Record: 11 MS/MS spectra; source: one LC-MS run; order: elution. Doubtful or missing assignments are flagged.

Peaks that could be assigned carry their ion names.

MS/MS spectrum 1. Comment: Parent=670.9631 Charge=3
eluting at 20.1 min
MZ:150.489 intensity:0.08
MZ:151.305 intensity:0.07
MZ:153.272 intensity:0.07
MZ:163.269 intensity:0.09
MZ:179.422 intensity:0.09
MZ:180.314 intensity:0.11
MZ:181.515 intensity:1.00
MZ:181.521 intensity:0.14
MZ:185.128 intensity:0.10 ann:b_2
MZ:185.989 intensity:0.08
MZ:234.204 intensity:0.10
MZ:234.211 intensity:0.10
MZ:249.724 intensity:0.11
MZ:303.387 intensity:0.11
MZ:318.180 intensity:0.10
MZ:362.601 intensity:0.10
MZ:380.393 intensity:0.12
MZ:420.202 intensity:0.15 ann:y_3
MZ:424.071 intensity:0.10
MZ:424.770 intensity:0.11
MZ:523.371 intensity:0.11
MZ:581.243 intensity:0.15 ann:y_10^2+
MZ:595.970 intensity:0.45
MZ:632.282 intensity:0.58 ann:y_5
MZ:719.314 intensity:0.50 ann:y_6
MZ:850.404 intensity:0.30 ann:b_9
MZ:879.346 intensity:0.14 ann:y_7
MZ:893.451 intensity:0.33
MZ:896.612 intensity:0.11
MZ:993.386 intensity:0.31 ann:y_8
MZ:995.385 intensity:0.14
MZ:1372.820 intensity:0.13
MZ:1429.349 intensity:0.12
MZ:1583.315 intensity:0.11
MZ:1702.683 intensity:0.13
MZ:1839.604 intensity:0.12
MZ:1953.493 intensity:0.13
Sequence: ALTAHSPGDPANC[Carbamidomethyl]SPDNMR
Confidence: good, 90%

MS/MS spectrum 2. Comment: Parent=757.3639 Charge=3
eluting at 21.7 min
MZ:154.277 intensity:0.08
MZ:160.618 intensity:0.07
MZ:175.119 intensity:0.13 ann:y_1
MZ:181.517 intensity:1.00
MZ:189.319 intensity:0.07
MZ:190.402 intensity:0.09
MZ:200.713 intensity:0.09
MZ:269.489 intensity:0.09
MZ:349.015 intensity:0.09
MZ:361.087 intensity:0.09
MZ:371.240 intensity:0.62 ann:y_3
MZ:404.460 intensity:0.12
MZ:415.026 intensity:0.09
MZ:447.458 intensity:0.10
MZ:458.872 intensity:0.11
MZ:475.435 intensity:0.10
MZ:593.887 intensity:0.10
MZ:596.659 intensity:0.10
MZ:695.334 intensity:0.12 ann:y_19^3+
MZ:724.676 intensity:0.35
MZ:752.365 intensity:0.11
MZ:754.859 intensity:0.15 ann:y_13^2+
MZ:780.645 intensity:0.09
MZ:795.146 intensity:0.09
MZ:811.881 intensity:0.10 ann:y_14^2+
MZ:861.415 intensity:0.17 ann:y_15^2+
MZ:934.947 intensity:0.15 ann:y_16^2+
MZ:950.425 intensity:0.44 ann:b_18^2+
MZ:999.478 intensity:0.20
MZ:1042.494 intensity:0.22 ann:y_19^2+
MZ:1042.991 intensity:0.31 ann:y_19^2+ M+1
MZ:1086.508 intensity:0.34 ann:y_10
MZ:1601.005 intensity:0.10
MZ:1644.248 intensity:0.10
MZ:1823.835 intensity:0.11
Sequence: VSSGAFVNHREAEEEAADPVR
Confidence: good, 90%

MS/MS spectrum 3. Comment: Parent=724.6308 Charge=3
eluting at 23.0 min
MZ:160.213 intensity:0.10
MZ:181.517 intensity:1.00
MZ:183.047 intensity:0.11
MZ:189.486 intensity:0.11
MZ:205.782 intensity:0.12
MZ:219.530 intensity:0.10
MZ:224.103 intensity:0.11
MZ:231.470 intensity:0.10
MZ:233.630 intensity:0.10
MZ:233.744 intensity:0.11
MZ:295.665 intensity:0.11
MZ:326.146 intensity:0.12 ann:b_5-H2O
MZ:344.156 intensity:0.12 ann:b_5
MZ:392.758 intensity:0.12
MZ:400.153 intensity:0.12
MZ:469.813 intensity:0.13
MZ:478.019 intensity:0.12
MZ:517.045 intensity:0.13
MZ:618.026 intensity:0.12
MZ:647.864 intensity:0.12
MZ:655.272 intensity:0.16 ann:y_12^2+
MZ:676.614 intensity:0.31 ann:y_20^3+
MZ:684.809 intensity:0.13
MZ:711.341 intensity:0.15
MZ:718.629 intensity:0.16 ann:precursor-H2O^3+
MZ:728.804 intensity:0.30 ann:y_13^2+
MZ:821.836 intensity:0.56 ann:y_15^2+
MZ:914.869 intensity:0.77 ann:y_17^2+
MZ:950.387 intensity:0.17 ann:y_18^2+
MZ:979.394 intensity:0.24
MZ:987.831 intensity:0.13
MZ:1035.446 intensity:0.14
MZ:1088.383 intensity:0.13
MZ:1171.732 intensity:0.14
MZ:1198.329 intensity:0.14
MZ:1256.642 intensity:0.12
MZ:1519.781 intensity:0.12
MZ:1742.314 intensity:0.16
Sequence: GSAGAGEGEFDDDEDSAKGMAR
Confidence: tentative, 60%

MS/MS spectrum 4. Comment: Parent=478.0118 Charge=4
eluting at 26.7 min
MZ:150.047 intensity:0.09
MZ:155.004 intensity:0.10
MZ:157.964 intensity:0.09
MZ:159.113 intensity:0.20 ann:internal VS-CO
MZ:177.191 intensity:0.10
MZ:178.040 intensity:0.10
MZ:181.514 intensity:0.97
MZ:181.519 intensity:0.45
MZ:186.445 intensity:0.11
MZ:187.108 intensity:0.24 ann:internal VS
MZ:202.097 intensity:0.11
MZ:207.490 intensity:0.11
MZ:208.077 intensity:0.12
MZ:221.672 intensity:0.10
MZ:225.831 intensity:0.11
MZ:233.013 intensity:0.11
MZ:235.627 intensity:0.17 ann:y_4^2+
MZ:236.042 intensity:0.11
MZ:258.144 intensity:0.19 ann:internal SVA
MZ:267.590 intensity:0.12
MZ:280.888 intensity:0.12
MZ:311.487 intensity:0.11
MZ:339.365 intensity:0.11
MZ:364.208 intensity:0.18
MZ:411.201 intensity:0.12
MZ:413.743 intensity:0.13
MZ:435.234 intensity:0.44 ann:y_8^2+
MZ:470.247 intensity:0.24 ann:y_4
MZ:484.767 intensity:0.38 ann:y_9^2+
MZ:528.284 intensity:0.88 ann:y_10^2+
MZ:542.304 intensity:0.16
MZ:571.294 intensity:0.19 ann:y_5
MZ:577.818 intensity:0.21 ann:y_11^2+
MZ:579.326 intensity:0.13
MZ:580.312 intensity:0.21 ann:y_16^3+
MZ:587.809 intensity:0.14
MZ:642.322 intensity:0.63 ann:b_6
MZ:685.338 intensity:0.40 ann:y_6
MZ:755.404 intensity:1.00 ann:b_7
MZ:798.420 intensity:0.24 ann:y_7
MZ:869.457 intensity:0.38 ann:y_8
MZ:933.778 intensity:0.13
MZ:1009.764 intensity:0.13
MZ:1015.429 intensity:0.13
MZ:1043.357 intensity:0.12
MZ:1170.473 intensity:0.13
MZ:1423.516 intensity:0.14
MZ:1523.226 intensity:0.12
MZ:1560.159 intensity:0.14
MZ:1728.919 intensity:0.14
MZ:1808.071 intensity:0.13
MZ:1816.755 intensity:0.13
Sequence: VAERGELVSVALNTHGTR
Confidence: firm, 99%

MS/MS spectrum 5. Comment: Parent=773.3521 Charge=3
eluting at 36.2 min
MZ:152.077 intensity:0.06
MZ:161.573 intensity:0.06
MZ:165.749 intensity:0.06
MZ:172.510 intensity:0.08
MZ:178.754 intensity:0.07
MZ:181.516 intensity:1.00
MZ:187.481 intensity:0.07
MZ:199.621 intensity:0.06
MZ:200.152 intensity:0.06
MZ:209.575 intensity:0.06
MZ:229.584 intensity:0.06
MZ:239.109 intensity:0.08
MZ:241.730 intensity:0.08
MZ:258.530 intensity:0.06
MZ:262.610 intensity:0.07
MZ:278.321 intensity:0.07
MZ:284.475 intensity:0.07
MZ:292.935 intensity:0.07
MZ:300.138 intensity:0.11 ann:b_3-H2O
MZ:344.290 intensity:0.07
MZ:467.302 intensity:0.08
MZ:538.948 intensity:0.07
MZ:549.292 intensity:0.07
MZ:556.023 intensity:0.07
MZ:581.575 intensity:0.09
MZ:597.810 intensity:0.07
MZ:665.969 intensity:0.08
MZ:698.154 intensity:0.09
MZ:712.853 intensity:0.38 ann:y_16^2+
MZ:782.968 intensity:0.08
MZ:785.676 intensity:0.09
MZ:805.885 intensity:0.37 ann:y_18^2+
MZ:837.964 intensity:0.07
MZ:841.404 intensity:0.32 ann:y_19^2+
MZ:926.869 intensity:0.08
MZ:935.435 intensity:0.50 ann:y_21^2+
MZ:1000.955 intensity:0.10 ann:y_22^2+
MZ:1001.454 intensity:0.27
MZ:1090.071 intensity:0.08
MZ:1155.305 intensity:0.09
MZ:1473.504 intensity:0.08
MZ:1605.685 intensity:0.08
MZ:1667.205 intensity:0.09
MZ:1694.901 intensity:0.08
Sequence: VSMMGMAGEPGGGDRGSGGGANPLR
Confidence: tentative, 60%

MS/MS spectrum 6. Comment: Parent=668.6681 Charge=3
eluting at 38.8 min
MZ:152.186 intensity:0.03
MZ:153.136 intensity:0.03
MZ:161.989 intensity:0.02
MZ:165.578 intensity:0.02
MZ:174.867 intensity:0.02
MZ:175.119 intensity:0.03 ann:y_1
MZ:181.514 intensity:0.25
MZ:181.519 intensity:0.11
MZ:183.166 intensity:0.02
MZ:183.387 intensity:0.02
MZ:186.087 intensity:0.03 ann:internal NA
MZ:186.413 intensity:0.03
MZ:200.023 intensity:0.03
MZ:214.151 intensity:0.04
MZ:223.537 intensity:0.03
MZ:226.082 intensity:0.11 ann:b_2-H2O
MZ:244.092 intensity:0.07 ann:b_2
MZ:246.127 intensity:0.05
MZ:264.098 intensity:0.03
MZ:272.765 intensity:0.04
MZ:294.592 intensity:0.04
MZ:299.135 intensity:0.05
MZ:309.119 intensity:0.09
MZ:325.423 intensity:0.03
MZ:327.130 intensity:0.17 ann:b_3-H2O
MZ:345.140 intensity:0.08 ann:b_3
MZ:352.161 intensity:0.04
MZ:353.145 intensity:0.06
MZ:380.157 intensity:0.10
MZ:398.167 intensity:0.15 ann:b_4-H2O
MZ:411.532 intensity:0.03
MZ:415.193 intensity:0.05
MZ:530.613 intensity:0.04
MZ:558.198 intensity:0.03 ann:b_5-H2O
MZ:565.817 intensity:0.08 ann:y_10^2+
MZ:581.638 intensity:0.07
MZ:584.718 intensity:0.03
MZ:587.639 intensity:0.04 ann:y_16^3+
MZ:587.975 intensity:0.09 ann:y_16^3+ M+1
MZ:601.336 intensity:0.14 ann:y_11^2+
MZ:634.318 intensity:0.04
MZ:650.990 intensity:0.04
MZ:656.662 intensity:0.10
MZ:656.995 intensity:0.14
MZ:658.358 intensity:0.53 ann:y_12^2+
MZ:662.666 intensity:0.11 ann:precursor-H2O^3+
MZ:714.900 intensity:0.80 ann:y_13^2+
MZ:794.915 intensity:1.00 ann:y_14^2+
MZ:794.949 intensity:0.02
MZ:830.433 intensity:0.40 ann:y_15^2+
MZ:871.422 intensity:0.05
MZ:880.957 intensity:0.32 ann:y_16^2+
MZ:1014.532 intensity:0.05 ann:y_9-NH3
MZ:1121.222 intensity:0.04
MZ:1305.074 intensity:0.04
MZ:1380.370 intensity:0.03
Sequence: ENTAC[Carbamidomethyl]LNAVSELTAAQRR
Confidence: good, 90%

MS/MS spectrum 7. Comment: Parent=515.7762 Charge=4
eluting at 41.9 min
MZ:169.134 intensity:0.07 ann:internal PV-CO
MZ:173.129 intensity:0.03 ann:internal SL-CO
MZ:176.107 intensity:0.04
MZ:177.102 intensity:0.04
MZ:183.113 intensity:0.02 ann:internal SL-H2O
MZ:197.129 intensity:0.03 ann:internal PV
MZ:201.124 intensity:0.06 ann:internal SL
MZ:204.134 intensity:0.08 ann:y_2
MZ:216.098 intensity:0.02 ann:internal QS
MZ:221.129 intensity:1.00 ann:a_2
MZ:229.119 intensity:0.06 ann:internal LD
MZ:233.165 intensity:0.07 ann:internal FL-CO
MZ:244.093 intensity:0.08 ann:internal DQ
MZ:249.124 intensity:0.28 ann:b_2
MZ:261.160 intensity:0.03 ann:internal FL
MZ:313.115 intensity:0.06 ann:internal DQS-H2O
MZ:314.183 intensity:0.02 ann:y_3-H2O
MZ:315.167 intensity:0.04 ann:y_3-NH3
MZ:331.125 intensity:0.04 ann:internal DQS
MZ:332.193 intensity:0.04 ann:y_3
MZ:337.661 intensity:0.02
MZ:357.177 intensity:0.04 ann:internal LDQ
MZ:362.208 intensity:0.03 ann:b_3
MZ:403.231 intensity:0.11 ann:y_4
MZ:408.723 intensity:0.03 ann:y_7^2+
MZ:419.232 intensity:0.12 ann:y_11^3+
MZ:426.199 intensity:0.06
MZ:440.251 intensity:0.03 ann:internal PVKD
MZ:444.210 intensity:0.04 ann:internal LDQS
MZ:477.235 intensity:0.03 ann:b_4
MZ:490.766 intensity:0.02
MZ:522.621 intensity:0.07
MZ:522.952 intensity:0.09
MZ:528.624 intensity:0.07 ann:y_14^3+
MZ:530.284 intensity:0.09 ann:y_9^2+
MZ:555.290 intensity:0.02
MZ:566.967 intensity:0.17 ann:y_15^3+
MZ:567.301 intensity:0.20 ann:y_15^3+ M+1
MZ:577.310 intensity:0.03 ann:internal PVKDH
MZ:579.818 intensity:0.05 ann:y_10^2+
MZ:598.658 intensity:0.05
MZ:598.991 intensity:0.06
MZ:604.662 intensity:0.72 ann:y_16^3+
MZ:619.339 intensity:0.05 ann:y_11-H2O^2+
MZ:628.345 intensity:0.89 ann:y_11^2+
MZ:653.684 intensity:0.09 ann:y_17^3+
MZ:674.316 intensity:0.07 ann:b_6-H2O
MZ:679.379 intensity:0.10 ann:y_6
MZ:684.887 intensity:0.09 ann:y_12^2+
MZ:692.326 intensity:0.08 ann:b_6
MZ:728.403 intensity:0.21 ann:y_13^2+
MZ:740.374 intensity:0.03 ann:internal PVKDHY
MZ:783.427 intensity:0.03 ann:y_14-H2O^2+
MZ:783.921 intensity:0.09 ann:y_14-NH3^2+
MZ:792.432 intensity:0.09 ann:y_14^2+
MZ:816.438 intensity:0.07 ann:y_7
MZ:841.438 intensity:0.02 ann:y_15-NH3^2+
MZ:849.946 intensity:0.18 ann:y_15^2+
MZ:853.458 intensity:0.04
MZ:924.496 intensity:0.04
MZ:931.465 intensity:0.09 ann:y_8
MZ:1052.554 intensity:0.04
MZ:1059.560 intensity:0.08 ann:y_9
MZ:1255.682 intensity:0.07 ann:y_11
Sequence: TFLDQSLPVKDHYLAQGK
Confidence: firm, 99%

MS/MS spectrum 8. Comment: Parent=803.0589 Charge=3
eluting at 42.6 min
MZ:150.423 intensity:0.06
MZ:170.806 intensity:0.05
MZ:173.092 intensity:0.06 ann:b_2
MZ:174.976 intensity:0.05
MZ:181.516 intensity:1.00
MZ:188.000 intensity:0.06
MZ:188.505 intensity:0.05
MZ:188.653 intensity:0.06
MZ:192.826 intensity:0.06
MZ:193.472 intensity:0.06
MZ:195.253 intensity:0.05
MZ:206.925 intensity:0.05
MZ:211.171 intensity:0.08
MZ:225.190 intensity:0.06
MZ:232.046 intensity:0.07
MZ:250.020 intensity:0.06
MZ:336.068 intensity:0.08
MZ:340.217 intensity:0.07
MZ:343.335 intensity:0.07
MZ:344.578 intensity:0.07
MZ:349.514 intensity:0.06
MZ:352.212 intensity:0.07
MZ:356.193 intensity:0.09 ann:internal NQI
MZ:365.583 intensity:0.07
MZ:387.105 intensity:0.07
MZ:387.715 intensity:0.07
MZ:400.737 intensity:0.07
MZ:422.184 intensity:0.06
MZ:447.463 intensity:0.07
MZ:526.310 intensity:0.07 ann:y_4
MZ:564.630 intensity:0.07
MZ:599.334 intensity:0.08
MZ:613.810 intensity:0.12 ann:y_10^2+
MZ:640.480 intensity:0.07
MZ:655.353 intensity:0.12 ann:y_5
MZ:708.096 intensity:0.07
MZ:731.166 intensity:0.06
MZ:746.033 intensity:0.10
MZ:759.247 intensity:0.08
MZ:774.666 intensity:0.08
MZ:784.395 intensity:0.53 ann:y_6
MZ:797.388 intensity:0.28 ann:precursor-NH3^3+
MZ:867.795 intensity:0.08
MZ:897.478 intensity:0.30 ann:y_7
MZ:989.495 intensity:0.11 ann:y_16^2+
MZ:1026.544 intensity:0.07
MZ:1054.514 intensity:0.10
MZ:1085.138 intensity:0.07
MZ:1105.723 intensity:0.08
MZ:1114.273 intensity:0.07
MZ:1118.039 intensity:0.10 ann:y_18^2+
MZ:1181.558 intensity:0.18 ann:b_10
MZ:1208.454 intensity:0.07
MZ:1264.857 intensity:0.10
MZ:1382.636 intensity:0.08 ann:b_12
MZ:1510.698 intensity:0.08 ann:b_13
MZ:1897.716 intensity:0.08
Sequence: ATQEGLRDFYSNQIEELHTR
Confidence: good, 90%

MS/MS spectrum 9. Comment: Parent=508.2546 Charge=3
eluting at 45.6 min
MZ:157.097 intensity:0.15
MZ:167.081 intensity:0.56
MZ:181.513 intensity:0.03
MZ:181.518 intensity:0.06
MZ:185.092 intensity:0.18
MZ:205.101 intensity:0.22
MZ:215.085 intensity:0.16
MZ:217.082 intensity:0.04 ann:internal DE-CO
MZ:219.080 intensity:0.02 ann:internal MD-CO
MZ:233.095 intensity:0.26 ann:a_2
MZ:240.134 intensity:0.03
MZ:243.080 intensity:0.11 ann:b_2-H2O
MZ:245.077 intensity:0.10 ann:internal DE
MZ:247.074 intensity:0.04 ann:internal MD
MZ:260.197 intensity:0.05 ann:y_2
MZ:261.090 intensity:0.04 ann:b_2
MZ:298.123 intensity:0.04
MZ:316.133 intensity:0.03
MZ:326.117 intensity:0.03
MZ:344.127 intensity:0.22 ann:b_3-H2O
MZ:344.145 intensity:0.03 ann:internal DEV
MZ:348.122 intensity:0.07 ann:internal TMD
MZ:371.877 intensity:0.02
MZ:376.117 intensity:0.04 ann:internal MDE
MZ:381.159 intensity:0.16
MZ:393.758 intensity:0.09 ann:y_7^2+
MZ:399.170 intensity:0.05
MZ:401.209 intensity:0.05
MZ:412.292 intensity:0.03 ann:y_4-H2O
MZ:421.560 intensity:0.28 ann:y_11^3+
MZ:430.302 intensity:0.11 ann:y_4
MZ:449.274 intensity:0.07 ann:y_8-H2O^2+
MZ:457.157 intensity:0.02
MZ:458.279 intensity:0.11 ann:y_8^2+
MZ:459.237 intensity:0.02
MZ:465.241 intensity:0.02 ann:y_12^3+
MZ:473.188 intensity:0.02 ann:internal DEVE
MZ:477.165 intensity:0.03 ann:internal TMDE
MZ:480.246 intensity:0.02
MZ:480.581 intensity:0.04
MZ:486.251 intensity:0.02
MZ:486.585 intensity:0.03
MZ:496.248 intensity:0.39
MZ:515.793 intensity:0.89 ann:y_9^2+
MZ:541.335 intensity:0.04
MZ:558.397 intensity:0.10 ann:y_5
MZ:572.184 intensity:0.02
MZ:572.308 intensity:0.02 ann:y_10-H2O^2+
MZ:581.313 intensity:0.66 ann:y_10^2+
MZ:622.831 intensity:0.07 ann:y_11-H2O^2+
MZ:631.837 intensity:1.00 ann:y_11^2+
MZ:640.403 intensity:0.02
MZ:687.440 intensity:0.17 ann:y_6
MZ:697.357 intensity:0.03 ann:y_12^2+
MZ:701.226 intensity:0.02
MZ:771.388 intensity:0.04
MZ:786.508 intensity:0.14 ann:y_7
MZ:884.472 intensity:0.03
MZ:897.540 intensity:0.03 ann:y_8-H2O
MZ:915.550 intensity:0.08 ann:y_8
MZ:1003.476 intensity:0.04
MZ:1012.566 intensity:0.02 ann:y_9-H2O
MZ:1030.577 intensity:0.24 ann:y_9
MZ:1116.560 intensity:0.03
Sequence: EMTMDEVEKGLIK
Confidence: firm, 99%

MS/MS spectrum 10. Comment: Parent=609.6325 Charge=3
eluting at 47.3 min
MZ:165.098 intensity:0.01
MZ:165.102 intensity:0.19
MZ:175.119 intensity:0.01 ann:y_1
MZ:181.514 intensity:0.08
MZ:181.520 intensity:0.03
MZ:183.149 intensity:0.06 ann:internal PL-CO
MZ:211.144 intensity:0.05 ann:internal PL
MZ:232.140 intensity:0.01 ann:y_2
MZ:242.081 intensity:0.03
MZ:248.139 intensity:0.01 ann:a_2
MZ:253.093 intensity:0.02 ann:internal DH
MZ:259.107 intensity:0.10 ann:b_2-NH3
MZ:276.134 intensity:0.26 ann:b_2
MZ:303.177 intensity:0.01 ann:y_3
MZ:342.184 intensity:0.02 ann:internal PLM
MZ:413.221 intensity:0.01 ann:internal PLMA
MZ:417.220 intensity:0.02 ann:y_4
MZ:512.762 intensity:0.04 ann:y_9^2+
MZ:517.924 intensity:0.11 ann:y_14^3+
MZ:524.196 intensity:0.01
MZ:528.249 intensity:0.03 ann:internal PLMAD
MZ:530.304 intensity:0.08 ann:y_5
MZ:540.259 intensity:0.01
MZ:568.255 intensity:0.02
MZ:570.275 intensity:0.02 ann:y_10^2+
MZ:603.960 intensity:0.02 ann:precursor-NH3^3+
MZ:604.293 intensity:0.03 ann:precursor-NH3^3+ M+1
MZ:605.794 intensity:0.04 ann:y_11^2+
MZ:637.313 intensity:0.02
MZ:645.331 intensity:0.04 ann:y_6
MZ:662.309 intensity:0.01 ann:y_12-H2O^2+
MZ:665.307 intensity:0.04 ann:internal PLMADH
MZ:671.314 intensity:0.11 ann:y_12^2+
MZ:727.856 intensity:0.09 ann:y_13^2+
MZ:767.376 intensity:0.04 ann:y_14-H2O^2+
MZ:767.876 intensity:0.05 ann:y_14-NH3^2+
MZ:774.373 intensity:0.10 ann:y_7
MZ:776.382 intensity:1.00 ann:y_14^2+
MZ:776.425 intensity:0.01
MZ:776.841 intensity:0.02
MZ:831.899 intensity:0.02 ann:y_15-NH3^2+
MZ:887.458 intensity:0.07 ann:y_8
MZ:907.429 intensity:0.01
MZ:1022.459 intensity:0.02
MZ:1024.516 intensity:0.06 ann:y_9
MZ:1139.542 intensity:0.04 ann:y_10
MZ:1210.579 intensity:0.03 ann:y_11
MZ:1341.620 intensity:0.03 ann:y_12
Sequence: FQPLMADHIEDLNAGR
Confidence: firm, 99%

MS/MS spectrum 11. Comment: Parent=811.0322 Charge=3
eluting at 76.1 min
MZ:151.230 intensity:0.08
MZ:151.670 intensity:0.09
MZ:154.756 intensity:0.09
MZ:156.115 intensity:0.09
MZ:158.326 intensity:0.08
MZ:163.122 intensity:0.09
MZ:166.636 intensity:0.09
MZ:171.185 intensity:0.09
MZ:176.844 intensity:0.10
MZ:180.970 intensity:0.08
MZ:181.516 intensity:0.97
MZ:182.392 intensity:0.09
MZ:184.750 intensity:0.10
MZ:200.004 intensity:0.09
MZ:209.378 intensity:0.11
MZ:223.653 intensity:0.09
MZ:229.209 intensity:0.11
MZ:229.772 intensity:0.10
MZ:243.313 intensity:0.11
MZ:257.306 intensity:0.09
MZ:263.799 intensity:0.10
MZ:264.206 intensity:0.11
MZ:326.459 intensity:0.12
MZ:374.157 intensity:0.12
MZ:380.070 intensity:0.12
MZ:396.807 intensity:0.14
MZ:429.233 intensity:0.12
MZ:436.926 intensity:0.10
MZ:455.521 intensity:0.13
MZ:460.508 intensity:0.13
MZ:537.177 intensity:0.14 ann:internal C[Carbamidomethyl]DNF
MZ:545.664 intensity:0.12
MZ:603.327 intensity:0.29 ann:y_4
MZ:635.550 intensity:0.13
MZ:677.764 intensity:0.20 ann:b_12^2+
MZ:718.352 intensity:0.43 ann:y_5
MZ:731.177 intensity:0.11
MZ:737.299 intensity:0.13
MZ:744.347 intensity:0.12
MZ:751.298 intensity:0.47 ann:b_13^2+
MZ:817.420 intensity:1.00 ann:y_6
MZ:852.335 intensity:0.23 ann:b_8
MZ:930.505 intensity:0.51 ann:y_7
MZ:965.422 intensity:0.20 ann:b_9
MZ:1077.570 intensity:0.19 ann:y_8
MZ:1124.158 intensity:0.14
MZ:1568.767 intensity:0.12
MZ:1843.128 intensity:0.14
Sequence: SKGDGDYEIC[Carbamidomethyl]DNFIVDEWLR
Confidence: good, 90%

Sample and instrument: Origin (species): Chlamydomonas reinhardtii. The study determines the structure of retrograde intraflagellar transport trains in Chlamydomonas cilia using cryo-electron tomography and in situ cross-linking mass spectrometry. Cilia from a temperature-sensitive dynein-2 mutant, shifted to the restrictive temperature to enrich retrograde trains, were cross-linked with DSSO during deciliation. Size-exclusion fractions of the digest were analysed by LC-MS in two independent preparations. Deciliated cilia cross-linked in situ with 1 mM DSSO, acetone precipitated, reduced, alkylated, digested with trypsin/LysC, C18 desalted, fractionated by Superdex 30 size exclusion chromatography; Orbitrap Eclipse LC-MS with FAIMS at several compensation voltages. Protease used: trypsin. Spectrometer: Orbitrap Eclipse.